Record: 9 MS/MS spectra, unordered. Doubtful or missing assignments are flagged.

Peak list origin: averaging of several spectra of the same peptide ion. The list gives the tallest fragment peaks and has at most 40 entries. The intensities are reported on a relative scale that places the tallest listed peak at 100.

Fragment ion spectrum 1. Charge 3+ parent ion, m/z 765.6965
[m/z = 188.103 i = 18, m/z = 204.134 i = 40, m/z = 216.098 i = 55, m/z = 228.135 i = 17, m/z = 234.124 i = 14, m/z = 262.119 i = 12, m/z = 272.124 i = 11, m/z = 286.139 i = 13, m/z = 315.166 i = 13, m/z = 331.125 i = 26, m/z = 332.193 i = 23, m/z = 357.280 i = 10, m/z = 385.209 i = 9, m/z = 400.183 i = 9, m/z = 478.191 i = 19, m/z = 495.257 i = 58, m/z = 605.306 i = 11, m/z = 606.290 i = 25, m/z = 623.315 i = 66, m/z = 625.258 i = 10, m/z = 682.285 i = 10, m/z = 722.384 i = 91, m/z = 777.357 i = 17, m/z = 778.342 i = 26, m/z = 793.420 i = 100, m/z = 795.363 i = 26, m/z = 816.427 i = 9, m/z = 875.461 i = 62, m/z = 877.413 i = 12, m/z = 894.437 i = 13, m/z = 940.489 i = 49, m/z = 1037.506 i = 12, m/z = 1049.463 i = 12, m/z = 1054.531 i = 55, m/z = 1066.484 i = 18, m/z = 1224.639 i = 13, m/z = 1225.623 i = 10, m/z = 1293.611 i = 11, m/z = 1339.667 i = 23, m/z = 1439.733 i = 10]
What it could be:
1. NTDFFGM[+15.9949]VEGLNFALQYQGK - 90%
Peaks accounted for:
a2: 188.103
y2: 204.134
b2: 216.098
VEG internal: 286.139
y3-NH3: 315.166
b3: 331.125
y3: 332.193
b4: 478.191
y4: 495.257
y5-NH3: 606.290
y5: 623.315
b5: 625.258
b6: 682.285

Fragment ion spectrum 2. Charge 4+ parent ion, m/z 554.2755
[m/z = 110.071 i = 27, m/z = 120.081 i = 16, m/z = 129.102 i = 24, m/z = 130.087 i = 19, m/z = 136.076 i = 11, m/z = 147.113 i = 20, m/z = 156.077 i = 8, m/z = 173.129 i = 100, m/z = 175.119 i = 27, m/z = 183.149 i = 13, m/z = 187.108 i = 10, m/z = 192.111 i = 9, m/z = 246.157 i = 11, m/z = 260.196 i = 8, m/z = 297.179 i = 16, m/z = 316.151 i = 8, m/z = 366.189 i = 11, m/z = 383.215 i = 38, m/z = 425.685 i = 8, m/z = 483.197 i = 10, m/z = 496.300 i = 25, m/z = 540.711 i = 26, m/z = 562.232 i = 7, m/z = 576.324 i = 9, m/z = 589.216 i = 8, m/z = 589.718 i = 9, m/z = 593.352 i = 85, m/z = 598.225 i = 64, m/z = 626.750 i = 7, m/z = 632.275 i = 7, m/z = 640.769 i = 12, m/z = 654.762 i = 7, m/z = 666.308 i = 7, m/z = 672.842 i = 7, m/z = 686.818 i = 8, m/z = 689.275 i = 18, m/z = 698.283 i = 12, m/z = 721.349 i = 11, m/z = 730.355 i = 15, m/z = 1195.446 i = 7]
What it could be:
1. DAGNIIIDDDDISLLPLHAR and a potassium ion in place of a proton (+37.956 Da), position not fixed by the fragments - 90%
Peaks accounted for:
imm H: 110.071
y1: 175.119
y3 2+: 192.111
y2: 246.157
y5 2+: 297.179
DIS internal: 316.151
y3-NH3: 366.189
y3: 383.215
y4: 496.300
y5-NH3: 576.324
y5: 593.352
b11: 1195.446

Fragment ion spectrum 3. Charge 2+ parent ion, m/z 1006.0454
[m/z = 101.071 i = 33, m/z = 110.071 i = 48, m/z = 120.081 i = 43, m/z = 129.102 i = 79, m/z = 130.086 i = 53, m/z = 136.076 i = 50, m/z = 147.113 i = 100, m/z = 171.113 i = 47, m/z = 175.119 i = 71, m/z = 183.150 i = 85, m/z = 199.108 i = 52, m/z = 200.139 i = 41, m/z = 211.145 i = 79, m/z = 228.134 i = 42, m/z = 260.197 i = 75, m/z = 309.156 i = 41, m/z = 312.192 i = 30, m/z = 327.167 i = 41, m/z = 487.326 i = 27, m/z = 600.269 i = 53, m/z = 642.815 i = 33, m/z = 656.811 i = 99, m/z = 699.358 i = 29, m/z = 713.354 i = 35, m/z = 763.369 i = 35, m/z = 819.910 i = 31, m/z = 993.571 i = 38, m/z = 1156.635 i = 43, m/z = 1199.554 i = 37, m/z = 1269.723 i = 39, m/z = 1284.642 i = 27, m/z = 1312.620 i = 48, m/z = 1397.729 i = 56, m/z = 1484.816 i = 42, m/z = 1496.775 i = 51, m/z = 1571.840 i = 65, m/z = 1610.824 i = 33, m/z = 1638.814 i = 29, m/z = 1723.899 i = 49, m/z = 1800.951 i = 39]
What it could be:
1. LPTQSSQLYGTNLVNLLK with a sodium ion in place of a proton (+21.982 Da); the site is not settled - 90%
Peaks accounted for:
imm Q: 101.071
imm Y: 136.076
a2: 183.150
b2: 211.145
PTQ-H2O internal: 309.156
b3: 312.192
PTQ internal: 327.167
y9: 993.571
y10: 1156.635
y11: 1269.723
y13: 1484.816
y14: 1571.840
y16: 1800.951

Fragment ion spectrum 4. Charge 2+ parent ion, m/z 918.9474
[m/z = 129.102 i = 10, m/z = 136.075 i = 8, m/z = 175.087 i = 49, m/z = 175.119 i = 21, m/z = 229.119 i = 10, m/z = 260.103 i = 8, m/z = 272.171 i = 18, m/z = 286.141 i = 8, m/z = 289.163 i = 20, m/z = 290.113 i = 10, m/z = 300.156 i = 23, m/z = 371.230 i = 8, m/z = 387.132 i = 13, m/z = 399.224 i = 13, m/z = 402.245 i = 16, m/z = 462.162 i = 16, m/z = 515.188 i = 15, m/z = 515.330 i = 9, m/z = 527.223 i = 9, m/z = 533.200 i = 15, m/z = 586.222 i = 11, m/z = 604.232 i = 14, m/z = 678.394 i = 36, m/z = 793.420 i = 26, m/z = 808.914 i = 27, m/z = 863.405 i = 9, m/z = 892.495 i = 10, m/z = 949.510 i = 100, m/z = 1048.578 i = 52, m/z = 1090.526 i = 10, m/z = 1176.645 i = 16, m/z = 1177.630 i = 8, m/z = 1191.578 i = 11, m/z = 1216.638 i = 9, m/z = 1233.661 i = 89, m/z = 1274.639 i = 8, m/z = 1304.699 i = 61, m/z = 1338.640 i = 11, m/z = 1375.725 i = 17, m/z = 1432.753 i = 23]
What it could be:
1. DSW[+15.9949]GAAGQVGVDYLINR - 99%
Peaks accounted for:
imm Y: 136.075
y1: 175.119
W[+15.9949]G internal: 260.103
y2: 289.163
SW[+15.9949] internal: 290.113
b3-H2O: 387.132
y3: 402.245
b4: 462.162
b5-H2O: 515.188
y4: 515.330
b5: 533.200
b6-H2O: 586.222
b6: 604.232
y5: 678.394
y6: 793.420
y15-H2O 2+: 808.914
y7: 892.495
y8: 949.510
y9: 1048.578
y10: 1176.645
y10 M+1: 1177.630
y11-NH3: 1216.638
y11: 1233.661
y12: 1304.699
y13: 1375.725
y14: 1432.753

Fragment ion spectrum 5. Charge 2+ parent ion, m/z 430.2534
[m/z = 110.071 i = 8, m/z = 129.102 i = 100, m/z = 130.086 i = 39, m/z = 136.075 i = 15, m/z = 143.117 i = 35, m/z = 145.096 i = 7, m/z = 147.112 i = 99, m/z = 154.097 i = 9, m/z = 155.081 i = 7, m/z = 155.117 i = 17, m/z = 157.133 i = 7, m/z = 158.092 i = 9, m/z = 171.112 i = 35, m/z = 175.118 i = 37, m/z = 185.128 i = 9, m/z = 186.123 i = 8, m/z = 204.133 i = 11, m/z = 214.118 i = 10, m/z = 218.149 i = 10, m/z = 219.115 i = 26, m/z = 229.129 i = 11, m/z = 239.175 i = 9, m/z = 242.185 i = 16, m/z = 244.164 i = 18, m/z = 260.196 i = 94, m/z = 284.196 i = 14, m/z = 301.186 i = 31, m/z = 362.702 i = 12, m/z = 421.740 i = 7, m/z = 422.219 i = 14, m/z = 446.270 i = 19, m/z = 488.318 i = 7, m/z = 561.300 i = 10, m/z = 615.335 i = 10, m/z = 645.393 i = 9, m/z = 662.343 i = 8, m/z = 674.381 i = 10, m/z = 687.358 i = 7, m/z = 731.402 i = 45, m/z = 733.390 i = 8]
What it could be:
1. KGGEVLTR - 85%
Peaks accounted for:
y1-NH3: 158.092
y1: 175.118
b2: 186.123
prec-NH3 2+: 421.740
y4: 488.318
y6: 674.381
y7: 731.402

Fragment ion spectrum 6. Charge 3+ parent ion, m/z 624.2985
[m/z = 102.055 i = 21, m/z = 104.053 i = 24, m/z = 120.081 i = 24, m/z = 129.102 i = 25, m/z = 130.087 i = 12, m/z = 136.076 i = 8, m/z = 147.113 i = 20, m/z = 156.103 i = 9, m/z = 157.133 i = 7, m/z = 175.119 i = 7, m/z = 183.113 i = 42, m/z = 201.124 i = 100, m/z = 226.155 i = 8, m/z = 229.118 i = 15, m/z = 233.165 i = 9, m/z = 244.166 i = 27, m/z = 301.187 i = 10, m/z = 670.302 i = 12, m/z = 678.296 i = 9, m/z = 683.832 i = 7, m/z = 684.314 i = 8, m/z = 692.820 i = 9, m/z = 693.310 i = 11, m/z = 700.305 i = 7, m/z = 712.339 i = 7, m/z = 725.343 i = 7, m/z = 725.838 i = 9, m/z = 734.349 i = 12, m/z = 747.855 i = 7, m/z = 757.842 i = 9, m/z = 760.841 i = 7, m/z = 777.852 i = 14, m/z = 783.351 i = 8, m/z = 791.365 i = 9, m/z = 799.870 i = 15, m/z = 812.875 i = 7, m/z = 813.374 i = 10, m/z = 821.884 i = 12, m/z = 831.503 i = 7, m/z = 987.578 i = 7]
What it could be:
1. EVMTTLWPFLEQNPK with a potassium ion in place of a proton (+37.956 Da) (unlocalised) - 60%
Peaks accounted for:
a1: 102.055
imm M: 104.053
imm F: 120.081
y1-H2O: 129.102
y1-NH3: 130.087
y1: 147.113
a2: 201.124
y2-H2O: 226.155
b2: 229.118
y2: 244.166
y12-NH3 2+: 747.855
y13-H2O 2+: 812.875
y13-NH3 2+: 813.374
y13 2+: 821.884

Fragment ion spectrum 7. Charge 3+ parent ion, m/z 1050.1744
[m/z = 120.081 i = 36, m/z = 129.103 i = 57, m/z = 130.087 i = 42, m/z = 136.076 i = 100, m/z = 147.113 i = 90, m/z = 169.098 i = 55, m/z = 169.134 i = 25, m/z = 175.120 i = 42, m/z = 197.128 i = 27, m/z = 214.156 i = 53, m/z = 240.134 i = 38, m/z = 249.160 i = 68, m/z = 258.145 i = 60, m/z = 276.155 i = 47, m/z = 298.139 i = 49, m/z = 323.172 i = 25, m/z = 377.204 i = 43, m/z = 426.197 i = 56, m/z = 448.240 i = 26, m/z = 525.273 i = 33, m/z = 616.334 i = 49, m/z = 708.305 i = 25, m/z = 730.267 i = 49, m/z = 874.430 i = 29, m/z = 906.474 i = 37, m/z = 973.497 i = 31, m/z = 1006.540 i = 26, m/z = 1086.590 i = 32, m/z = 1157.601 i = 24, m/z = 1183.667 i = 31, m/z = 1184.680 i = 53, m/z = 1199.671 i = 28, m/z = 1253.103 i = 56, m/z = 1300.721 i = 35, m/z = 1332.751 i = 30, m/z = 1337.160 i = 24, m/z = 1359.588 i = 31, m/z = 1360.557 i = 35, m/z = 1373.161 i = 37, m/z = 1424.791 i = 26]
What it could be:
1. IYDNSDGSGLLSDFISERPFSPLPAATEK and a sodium ion in place of a proton (+21.982 Da), position not fixed by the fragments - 90%
Peaks accounted for:
imm F: 120.081
y1-H2O: 129.103
y1-NH3: 130.087
imm Y: 136.076
y1: 147.113
PA internal: 169.098
PAA internal: 240.134
a2: 249.160
y2-H2O: 258.145
y2: 276.155
y3: 377.204
y4: 448.240
y6: 616.334
b6: 730.267
b13: 1359.588

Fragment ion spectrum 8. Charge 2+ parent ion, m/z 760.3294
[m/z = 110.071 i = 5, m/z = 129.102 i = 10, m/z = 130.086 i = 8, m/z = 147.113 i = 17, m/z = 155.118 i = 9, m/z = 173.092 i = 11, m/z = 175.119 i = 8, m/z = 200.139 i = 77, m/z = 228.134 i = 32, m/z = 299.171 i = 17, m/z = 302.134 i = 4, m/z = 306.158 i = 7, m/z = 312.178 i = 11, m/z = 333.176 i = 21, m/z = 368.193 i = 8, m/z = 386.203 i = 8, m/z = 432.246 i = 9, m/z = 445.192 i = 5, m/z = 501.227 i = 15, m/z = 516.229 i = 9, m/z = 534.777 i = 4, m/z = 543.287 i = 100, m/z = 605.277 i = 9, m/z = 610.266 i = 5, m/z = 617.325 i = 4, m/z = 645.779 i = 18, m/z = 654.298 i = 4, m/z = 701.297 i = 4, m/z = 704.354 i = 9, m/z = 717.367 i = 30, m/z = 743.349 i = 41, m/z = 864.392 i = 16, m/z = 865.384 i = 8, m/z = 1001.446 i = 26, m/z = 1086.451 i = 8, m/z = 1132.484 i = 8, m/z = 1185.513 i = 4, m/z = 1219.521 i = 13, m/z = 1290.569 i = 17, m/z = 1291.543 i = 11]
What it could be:
1. [+58.0055]-GIASMHC[+58.0055]SANVGEK - 90%
Peaks accounted for:
imm H: 110.071
y1-H2O: 129.102
y1-NH3: 130.086
y1: 147.113
y3: 333.176
y4: 432.246
y6: 617.325
y7: 704.354
y12: 1291.543

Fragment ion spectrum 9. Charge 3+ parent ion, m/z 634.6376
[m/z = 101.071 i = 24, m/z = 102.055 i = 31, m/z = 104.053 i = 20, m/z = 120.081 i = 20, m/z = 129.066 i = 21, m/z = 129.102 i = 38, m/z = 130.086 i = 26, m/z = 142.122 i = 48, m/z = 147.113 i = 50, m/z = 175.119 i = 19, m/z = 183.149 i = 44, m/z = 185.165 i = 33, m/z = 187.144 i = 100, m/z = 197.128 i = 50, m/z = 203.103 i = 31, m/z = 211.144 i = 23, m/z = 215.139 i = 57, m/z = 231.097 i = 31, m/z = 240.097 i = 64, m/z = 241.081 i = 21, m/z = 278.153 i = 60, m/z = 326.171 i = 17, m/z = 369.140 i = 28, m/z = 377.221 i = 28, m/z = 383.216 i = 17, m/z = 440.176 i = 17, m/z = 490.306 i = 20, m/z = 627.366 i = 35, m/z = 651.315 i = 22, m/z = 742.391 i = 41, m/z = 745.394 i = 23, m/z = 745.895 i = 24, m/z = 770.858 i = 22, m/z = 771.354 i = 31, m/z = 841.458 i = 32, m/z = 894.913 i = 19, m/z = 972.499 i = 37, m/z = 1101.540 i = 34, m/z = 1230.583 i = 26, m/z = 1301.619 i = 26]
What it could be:
1. ITEQEAQ[+0.9840]EMVDHLVMK - 99%
Peaks accounted for:
imm Q: 101.071
imm E: 102.055
imm M: 104.053
y1-H2O: 129.102
y1-NH3: 130.086
y1: 147.113
a2: 187.144
b2-H2O: 197.128
TE-CO internal: 203.103
b2: 215.139
TE internal: 231.097
y2: 278.153
b3-H2O: 326.171
y3: 377.221
y4: 490.306
y5: 627.366
y11 2+: 651.315
y6: 742.391
y13-H2O 2+: 770.858
y13-NH3 2+: 771.354
y7: 841.458
y15 2+: 894.913
y8: 972.499
y9: 1101.540
y10: 1230.583
y11: 1301.619

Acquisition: Taxon: Escherichia coli. Fragmented by HCD.